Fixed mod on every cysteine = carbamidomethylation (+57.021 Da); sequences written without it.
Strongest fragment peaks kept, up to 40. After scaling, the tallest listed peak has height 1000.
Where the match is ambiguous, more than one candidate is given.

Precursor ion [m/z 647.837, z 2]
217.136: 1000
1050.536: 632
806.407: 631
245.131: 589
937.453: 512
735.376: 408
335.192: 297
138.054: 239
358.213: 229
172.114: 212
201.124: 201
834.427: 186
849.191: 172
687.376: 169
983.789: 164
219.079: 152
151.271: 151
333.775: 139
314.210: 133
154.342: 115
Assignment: MILMAGDQLFR
Probability correct: 90%
Alternative assignments: none
Theoretical neutral mass: 1293.6573 Da
Intensity explained: 63%
Protein's organism: Caenorhabditis elegans
Observed mass: 1293.659 Da
Residues whose order the peaks leave open: M1-I2, G6-R11
Assignments: 217.136 a2, 245.131 b2, 358.213 b3, 735.376 y6, 806.407 y7, 937.453 y8, 1050.536 y9

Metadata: Sample origin: Caenorhabditis elegans. The sample: material: embryos; treatment: heat stress (26 °C); extract: GFP-Trap immunoprecipitation. Proteins were digested with trypsin. How were the spectra acquired? On Orbitrap Exploris 480, using HCD.